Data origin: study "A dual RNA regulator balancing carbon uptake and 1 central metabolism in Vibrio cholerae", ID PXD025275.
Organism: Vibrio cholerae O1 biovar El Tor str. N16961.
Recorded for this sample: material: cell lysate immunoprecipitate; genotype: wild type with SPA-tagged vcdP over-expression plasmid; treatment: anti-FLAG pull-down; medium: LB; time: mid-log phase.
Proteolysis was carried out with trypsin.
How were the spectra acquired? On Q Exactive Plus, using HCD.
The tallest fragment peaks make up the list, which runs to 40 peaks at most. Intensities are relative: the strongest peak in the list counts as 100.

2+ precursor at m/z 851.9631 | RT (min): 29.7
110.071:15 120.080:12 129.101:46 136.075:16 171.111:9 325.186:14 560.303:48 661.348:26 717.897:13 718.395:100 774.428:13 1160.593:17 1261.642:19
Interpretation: GVSVVTGETVITPTQSK [strong, 90%]
Elemental formula: C73H127N19O27; Precursor error: -1.9 ppm; Bond coverage: 5 of 16; Protein: Glutaminase (glsA, Q9KUR1); Position in protein: 214-230; Measured neutral mass: 1701.912 Da; Order taken from the database: G1-V5, G7-V10, P13-K17
Peak assignments:
110.071 15 none
120.080 12 none
129.101 46 a2
136.075 16 none
171.111 9 none
325.186 14 b4-H2O
560.303 48 y5
661.348 26 y6
717.897 13 none
718.395 100 none
774.428 13 y7
1160.593 17 y11
1261.642 19 y12